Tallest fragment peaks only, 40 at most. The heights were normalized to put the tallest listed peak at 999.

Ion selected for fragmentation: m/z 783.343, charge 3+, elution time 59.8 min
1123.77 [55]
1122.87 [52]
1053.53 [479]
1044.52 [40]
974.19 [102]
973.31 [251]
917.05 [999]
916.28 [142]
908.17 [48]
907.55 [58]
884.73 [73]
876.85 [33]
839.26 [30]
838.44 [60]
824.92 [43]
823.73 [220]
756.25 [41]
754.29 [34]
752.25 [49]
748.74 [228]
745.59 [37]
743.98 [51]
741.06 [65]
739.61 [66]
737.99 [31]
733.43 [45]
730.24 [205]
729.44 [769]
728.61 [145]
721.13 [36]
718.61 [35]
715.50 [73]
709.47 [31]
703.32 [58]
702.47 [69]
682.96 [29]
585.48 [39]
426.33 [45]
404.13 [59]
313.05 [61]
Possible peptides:
#1 NEC(cam)IWTDM(ox)LSNFGHSGHQAK 90%
PTMs: carbamidomethylation on C3 and oxidation on M8 | Elemental formula: C99H146N30O33S2 | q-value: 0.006 | Protein: Metalloproteinase inhibitor 3 (TIMP3, P26652) | Protein's organism: Gallus gallus | Precursor neutral mass: 2347.007 Da | Order not shown by the fragments: N1-C3, T6-D7, M8-L9, S10-K20
Fragment annotation: y17++ 973.31; y15++ 823.73; y16++ 916.28; y13++ 715.50; b3 404.13; y11++ 585.48

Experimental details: Sample organism: Gallus gallus. Experimental condition: strain: Lohmann Tradition laying hens; material: egg vitelline membrane; time: 0 days (freshly laid); treatment: none (freshly laid). Cleavage enzyme: trypsin. Which instrument? LTQ Orbitrap Velos. Fragment masses are of low resolution, good to about 0.5 m/z.